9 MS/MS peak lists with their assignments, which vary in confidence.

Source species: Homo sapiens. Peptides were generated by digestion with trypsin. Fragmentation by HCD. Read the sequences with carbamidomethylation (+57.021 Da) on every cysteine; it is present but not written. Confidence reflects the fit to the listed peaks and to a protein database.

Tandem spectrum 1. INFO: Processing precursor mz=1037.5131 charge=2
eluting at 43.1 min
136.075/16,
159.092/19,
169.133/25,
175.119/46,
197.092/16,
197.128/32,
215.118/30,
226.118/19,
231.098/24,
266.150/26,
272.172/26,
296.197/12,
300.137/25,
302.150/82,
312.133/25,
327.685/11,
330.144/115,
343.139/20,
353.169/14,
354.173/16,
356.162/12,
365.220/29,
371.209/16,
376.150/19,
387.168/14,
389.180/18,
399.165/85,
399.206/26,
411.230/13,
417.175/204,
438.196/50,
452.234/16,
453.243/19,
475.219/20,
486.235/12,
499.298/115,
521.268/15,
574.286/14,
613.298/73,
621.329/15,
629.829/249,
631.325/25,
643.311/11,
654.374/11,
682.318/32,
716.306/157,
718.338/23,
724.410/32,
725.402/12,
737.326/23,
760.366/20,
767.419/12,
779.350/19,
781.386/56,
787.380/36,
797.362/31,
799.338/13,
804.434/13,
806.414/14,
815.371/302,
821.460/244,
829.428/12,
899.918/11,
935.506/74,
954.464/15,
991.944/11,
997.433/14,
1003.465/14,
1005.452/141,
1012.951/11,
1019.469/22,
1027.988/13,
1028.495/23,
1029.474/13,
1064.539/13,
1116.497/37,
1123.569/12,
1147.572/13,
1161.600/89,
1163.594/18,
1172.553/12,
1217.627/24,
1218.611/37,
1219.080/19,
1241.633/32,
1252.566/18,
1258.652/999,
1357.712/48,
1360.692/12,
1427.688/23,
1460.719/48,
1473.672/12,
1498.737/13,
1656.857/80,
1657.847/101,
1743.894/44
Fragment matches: [(175.119, "y1 +R"), (499.298, "y4 +PQV"), (724.410, "y6 +PQ"), (821.460, "y7 +P"), (935.506, "y8 +N"), (1064.539, "y9 +E"), (1161.600, "y10 +P"), (1258.652, "y11 +P"), (629.829, "y11^2+"), (1357.712, "y12 +V"), (804.434, "y7-NH3"), (1241.633, "y11-NH3"), (343.139, "b3-H2O"), (169.133, "int(PV-CO)"), (197.128, "int(PV)"), (226.118, "int(PQ)"), (438.196, "int(PPEN)"), (453.243, "int(QPQV)"), (159.092, "imm W")]
Putative IDs:
1. WSSPVCVPPENPPQPQVR (0.99)

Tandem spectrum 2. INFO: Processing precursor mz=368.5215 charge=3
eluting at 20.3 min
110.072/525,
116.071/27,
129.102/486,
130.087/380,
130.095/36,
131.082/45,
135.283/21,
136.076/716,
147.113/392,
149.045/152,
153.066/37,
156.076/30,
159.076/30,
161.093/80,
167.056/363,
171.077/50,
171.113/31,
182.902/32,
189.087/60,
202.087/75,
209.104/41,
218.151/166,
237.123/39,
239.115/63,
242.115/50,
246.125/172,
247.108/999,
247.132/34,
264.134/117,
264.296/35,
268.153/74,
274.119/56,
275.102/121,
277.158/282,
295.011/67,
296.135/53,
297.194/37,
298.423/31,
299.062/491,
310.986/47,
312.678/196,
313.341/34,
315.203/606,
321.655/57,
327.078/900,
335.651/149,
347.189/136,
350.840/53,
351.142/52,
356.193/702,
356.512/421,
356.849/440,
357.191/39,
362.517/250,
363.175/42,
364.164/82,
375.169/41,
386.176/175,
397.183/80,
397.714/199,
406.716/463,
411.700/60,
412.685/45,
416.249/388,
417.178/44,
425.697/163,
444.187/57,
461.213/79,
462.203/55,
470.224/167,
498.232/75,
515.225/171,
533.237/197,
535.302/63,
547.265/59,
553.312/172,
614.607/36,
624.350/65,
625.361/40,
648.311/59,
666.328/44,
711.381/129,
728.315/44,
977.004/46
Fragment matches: [(147.113, "y1 +K"), (218.151, "y2 +A"), (315.203, "y3 +P"), (416.249, "y4 +T"), (553.312, "y5 +H"), (277.158, "y5^2+"), (624.350, "y6 +A"), (312.678, "y6^2+"), (711.381, "y7 +S"), (356.193, "y7^2+"), (406.716, "y8^2+ +T"), (129.102, "y1-H2O"), (130.087, "y1-NH3"), (297.194, "y3-H2O"), (535.302, "y5-H2O"), (268.153, "y5-H2O^2+"), (347.189, "y7-H2O^2+"), (397.714, "y8-H2O^2+"), (274.119, "b2-H2O"), (275.102, "b2-NH3"), (375.169, "b3-H2O"), (462.203, "b4-H2O"), (533.237, "b5-H2O"), (335.651, "b6-H2O^2+"), (386.176, "b7-H2O^2+"), (470.224, "b9-H2O^2+"), (264.134, "a2"), (362.517, "p-H2O^3+"), (131.082, "int(SA-CO)"), (159.076, "int(SA)"), (161.093, "int(TS-CO)"), (171.077, "int(TS-H2O)"), (189.087, "int(TS)"), (209.104, "int(AH)"), (239.115, "int(HT)"), (296.135, "int(SAH)"), (397.183, "int(TSAH)"), (110.072, "imm H"), (136.076, "imm Y")]
Putative IDs:
1. QYTSAHTPAK (0.99)

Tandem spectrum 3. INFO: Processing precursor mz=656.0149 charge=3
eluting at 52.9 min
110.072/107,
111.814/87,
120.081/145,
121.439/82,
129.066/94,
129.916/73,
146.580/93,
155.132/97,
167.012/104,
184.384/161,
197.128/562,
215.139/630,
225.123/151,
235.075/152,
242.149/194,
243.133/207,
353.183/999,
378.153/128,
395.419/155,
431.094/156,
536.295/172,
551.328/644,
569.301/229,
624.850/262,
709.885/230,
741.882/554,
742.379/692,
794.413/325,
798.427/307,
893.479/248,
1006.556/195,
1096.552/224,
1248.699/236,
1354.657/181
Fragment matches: [(794.413, "y7"), (893.479, "y8 +V"), (1006.556, "y9 +I"), (1248.699, "y11 +LE"), (624.850, "y11^2+"), (741.882, "y13^2+ +SM[+15.9949]"), (798.427, "y14^2+ +L"), (243.133, "b2 +EL"), (709.885, "y13-CH4SO^2+"), (225.123, "b2-H2O"), (353.183, "b3-H2O"), (215.139, "a2"), (235.075, "int(SM[+15.9949])"), (242.149, "int(LQ)"), (110.072, "imm H"), (742.379, "y13^2+ isotope")]
Putative IDs:
1. ELQLSM[+15.9949]LEIVHPGQVEK (0.90)

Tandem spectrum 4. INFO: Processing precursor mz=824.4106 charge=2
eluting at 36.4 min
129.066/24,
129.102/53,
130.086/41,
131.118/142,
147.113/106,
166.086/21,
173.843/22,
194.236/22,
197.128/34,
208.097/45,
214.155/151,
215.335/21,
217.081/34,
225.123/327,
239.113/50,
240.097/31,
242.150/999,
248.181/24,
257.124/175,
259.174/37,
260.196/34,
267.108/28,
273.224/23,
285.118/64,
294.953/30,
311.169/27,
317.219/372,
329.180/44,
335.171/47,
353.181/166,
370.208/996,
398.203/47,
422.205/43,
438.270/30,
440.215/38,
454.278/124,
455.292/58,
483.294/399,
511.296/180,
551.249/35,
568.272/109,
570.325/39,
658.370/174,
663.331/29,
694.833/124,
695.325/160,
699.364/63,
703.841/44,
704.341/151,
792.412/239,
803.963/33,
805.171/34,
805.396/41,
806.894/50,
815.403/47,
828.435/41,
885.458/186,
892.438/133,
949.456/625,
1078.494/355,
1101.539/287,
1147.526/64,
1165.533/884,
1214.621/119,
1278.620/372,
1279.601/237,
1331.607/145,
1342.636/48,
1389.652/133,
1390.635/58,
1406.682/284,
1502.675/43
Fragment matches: [(147.113, "y1 +K"), (260.196, "y2 +L"), (317.219, "y3 +G"), (454.278, "y4 +H"), (511.296, "y5 +G"), (658.370, "y6 +F"), (805.396, "y7 +M[+15.9949]"), (892.438, "y8 +S"), (949.456, "y9 +G"), (1078.494, "y10 +E"), (1165.533, "y11 +S"), (1278.620, "y12 +L"), (1406.682, "y13 +Q"), (703.841, "y13^2+"), (242.150, "b2 +IQ"), (370.208, "b3 +Q"), (483.294, "b4 +L"), (570.325, "b5 +S"), (699.364, "b6 +E"), (1331.607, "b12"), (129.102, "y1-H2O"), (130.086, "y1-NH3"), (828.435, "y8-CH4SO"), (885.458, "y9-CH4SO"), (1101.539, "y11-CH4SO"), (1147.526, "y11-H2O"), (1214.621, "y12-CH4SO"), (1389.652, "y13-NH3"), (694.833, "y13-H2O^2+"), (695.325, "y13-NH3^2+"), (225.123, "b2-NH3"), (353.181, "b3-NH3"), (214.155, "a2"), (792.412, "p-CH4SO^2+"), (815.403, "p-H2O^2+"), (217.081, "int(SE)"), (257.124, "int(QQ)"), (311.169, "int(QLS-H2O)"), (329.180, "int(QLS)")]
Putative IDs:
1. IQQLSEGSM[+15.9949]FGHGLK (0.99)

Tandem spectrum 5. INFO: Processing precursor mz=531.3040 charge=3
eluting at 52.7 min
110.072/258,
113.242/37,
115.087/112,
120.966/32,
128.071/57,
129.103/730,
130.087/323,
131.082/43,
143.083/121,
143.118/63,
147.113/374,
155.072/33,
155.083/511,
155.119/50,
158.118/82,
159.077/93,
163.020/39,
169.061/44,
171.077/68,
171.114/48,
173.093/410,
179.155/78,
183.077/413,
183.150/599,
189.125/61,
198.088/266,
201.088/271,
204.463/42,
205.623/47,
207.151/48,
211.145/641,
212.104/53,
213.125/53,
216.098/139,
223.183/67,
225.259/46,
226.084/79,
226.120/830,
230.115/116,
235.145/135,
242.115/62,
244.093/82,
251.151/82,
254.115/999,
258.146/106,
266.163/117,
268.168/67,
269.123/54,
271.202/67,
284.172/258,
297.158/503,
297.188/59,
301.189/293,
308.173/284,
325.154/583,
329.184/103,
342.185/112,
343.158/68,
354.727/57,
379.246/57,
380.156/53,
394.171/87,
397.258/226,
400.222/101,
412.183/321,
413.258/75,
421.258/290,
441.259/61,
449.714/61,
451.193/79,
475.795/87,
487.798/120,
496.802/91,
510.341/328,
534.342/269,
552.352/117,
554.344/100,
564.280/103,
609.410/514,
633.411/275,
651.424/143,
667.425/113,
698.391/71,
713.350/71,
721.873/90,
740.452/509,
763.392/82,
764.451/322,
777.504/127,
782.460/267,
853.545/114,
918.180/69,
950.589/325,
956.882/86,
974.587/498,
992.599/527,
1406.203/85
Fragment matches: [(147.113, "y1 +K"), (284.172, "y2 +H"), (397.258, "y3 +I"), (510.341, "y4 +I"), (609.410, "y5 +V"), (740.452, "y6 +M"), (950.589, "y8 +PL"), (475.795, "y8^2+"), (129.103, "y1-H2O"), (130.087, "y1-NH3"), (266.163, "y2-H2O"), (379.246, "y3-H2O"), (110.072, "imm H")]
Putative IDs:
1. [+42.0106]-EAAASGLPLMVIIHK (0.99)

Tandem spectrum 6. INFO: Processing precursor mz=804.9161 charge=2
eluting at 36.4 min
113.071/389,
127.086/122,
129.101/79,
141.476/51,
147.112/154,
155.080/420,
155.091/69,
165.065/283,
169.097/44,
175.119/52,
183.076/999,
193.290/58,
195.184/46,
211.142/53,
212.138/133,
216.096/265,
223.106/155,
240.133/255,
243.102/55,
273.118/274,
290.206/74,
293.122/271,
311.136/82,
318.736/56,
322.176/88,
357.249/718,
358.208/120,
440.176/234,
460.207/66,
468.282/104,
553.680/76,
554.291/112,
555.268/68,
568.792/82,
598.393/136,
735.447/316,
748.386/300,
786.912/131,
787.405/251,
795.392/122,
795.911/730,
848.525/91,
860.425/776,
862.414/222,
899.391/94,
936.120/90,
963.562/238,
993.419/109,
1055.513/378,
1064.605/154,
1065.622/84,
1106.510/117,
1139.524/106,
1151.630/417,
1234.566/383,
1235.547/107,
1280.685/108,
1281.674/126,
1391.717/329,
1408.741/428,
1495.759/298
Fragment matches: [(147.112, "y1 +K"), (357.249, "y3 +PL"), (598.393, "y5 +LQ"), (735.447, "y6 +H"), (848.525, "y7 +I"), (963.562, "y8 +D"), (1064.605, "y9 +T"), (1151.630, "y10 +S"), (1280.685, "y11 +E"), (1408.741, "y12 +Q"), (1495.759, "y13 +S"), (748.386, "y13^2+"), (129.101, "y1-H2O"), (468.282, "y4-NH3"), (1391.717, "y12-NH3"), (183.076, "b2-H2O"), (311.136, "b3-H2O"), (440.176, "b4-H2O"), (993.419, "b9-H2O"), (1106.510, "b10-H2O"), (1234.566, "b11-H2O"), (1235.547, "b11-NH3"), (795.911, "p-H2O^2+"), (211.142, "int(PL)"), (216.096, "int(SQ)")]
Putative IDs:
1. [+42.0106]-ASQESTDIHLQPLK (0.99)

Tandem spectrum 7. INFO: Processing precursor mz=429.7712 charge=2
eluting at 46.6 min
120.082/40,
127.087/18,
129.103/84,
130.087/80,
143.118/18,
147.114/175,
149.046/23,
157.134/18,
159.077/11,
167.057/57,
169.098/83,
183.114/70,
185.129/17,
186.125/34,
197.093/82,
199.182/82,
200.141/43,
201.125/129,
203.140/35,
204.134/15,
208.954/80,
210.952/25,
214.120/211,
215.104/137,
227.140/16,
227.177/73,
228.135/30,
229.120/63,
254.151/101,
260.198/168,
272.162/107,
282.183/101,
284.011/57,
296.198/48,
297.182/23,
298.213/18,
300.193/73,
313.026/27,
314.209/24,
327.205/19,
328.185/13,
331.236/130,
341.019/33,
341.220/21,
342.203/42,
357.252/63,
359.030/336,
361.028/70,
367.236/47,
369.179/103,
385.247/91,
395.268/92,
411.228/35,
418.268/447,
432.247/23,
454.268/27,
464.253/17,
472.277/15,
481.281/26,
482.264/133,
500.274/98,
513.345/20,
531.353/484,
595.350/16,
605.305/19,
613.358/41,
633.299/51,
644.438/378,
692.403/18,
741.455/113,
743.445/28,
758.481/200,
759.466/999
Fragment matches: [(147.114, "y1 +K"), (260.198, "y2 +I"), (331.236, "y3 +A"), (418.268, "y4 +S"), (531.353, "y5 +L"), (644.438, "y6 +L"), (759.466, "y7 +N[+0.9840]"), (215.104, "b2 +VN[+0.9840]"), (328.185, "b3 +L"), (129.103, "y1-H2O"), (130.087, "y1-NH3"), (314.209, "y3-NH3"), (201.125, "y4-NH3^2+"), (513.345, "y5-H2O"), (741.455, "y7-H2O"), (197.093, "b2-H2O"), (300.193, "a3"), (157.134, "int(AI-CO)"), (159.077, "int(SA)"), (185.129, "int(AI)"), (199.182, "int(LL-CO)"), (227.177, "int(LL)"), (229.120, "int(N[+0.9840]L)"), (254.151, "int(LSA-H2O)"), (272.162, "int(LSA)"), (342.203, "int(N[+0.9840]LL)"), (385.247, "int(LLSA)")]
Putative IDs:
1. VN[+0.9840]LLSAIK (0.99)

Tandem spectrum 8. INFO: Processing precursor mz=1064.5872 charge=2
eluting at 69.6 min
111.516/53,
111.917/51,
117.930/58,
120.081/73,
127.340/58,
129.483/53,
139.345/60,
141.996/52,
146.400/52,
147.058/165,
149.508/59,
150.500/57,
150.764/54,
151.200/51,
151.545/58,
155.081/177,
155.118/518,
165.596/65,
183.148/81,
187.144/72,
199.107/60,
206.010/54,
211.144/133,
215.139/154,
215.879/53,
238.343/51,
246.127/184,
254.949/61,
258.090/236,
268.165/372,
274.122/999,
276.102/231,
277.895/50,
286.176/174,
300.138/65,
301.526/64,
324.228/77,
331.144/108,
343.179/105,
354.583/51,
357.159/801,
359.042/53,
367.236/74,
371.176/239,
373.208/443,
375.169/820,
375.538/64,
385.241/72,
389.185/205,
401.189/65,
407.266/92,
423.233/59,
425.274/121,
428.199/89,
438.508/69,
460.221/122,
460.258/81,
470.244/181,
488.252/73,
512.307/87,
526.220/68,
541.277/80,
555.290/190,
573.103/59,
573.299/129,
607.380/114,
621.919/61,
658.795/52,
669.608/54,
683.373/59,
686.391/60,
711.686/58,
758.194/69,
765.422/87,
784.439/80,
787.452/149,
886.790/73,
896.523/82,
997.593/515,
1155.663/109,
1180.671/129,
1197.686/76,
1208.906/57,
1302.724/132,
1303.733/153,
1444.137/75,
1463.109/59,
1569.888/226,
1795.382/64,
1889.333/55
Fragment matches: [(373.208, "y3 +PEK"), (787.452, "y7"), (997.593, "y9 +PL"), (1155.663, "y11 +GT"), (1302.724, "y12 +F"), (1569.888, "y15 +PGL"), (274.122, "b2 +[+43.0058]-VM"), (375.169, "b3 +T"), (488.252, "b4 +I"), (357.159, "b3-H2O"), (470.244, "b4-H2O"), (541.277, "b5-H2O"), (246.127, "a2"), (460.258, "a4"), (268.165, "int(PGL)"), (286.176, "int(TIA)"), (324.228, "int(PLL)"), (425.274, "int(TPLL)"), (512.307, "int(PLLTS)"), (573.299, "int(PGLFGT)"), (120.081, "imm F"), (1303.733, "y12 isotope")]
Putative IDs:
1. [+43.0058]-VMTIAPGLFGTPLLTSLPEK (0.90)

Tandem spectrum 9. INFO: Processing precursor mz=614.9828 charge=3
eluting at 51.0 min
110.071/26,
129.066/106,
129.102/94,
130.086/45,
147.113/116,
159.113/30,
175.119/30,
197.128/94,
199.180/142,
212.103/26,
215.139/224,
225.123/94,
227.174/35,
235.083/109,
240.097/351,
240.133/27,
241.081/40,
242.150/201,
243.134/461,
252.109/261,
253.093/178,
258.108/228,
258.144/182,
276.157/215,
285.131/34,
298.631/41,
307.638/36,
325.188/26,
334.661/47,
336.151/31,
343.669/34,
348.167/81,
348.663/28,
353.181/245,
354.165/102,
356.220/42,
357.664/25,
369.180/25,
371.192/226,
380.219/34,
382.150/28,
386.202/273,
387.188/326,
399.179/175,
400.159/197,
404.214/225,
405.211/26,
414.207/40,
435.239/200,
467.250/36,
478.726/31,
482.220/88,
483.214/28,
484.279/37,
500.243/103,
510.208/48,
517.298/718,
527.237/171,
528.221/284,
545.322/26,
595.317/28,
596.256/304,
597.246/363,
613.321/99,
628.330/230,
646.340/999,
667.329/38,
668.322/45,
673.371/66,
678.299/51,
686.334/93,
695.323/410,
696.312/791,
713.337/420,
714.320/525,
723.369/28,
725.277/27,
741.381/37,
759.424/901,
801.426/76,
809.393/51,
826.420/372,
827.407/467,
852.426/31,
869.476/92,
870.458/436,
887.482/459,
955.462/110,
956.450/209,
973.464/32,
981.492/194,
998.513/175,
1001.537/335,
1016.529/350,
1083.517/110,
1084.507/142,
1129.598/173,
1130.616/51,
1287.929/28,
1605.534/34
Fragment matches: [(147.113, "y1 +K"), (276.157, "y2 +E"), (404.214, "y3 +Q"), (517.298, "y4 +L"), (646.340, "y5 +E"), (759.424, "y6 +L"), (380.219, "y6^2+"), (887.482, "y7 +Q"), (1016.529, "y8 +E"), (252.109, "b2 +NH"), (399.179, "b3 +F"), (527.237, "b4 +Q"), (307.638, "b5^2+ +S"), (713.337, "b6 +V"), (826.420, "b7 +L"), (955.462, "b8 +E"), (1083.517, "b9 +Q"), (129.102, "y1-H2O"), (130.086, "y1-NH3"), (258.144, "y2-H2O"), (386.202, "y3-H2O"), (387.188, "y3-NH3"), (628.330, "y5-H2O"), (869.476, "y7-H2O"), (870.458, "y7-NH3"), (435.239, "y7-H2O^2+"), (998.513, "y8-H2O"), (235.083, "b2-NH3"), (382.150, "b3-NH3"), (510.208, "b4-NH3"), (596.256, "b5-H2O"), (597.246, "b5-NH3"), (298.631, "b5-H2O^2+"), (695.323, "b6-H2O"), (696.312, "b6-NH3"), (348.167, "b6-H2O^2+"), (809.393, "b7-NH3"), (215.139, "int(LE-CO)"), (225.123, "int(LE-H2O)"), (240.097, "int(EQ-H2O)"), (242.150, "int(QL)"), (243.134, "int(LE)"), (258.108, "int(EQ)"), (353.181, "int(LEQ-H2O)"), (356.220, "int(LEL)"), (371.192, "int(LEQ)"), (484.279, "int(LEQL)"), (110.071, "imm H")]
Putative IDs:
1. NHFQSVLEQLELQEK picked at isotope +1 (0.75)
2. NHFQ[+0.9840]SVLEQLELQEK (0.05)
3. N[+0.9840]HFQSVLEQLELQEK (0.05)